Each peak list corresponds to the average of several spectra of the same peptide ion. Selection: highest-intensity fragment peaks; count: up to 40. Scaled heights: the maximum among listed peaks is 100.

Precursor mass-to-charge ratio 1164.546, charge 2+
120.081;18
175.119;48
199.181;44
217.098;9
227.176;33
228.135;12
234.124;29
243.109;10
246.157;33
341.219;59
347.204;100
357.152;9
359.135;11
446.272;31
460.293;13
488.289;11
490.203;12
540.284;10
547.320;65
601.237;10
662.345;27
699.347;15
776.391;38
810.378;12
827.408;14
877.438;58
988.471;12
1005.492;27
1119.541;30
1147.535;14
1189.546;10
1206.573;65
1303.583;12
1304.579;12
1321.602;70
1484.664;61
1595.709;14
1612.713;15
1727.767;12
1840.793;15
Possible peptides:
1) LINFNNQYDSNQTNDTVTAR 0.99
Chemical formula: C97H150N30O37 | Source protein: Fe(3+) dicitrate transport protein FecA (fecA, P13036) | Location: 592-611 | Species: Escherichia coli
Peak identities: 175.119 = y_1, 246.157 = y_2, 347.204 = y_3, 446.272 = y_4, 547.320 = y_5, 662.345 = y_6, 776.391 = y_7, 877.438 = y_8, 1005.492 = y_9, 1119.541 = y_10, 1206.573 = y_11, 1321.602 = y_12, 1484.664 = y_13, 1612.713 = y_14, 1840.793 = y_16, 227.176 = b_2, 341.219 = b_3, 488.289 = b_4, 988.471 = y_9-NH3, 1189.546 = y_11-NH3, 1303.583 = y_12-H2O, 1304.579 = y_12-NH3, 1595.709 = y_14-NH3, 699.347 = b_6-NH3, 827.408 = b_7-NH3, 199.181 = a_2, 460.293 = a_4, 228.135 = internal-IN, 243.109 = internal-NQ, 357.152 = internal-NNQ, 490.203 = internal-NFNN, 120.081 = immonium F

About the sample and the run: Organism(s): Escherichia coli. Note that fragmentation was by HCD.